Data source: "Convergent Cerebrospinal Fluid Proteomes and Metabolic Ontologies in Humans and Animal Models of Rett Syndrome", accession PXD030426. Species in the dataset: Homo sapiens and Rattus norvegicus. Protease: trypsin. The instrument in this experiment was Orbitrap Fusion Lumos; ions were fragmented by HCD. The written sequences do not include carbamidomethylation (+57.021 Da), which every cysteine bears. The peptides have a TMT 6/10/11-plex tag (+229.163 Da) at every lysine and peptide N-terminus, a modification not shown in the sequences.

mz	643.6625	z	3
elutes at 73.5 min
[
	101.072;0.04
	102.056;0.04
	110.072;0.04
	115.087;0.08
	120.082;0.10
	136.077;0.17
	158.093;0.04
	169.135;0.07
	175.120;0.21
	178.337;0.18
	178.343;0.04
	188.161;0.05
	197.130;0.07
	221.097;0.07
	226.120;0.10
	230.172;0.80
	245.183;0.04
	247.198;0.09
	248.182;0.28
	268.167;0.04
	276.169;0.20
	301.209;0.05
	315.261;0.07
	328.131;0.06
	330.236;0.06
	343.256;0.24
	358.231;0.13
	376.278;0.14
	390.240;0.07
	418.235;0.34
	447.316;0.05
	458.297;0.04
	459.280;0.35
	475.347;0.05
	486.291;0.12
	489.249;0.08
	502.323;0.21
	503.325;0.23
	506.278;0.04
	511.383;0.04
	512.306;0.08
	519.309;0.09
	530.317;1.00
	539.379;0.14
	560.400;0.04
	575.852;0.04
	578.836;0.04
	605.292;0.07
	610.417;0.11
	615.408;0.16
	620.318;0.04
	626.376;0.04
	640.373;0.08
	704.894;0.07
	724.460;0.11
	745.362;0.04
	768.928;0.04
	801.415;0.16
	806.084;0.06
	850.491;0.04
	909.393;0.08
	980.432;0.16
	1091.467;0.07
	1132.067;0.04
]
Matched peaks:
| m/z | ion |
|---|---|
| 175.120 | y(1) |
| 506.278 | y(3) |
| 620.318 | y(4) |
| 909.393 | y(6) |
| 980.432 | y(7) |
| 343.256 | b(1) |
| 539.379 | b(3) |
| 610.417 | b(4) |
| 724.460 | b(5) |
| 158.093 | y(1)-NH3 |
| 489.249 | y(3)-NH3 |
| 1091.467 | y(8)-NH3 |
| 315.261 | a(1) |
| 511.383 | a(3) |
| 101.072 | imm(Q) |
| 102.056 | imm(E) |
| 230.172 | intact tag |
Call: LPVANPQACENW(+31.99)LR
Chance of being right: 90%
Error: -6.2 ppm; Bonds covered: 9 of 13; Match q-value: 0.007; Protein's organism: Homo sapiens; Observed mass: 1927.966 Da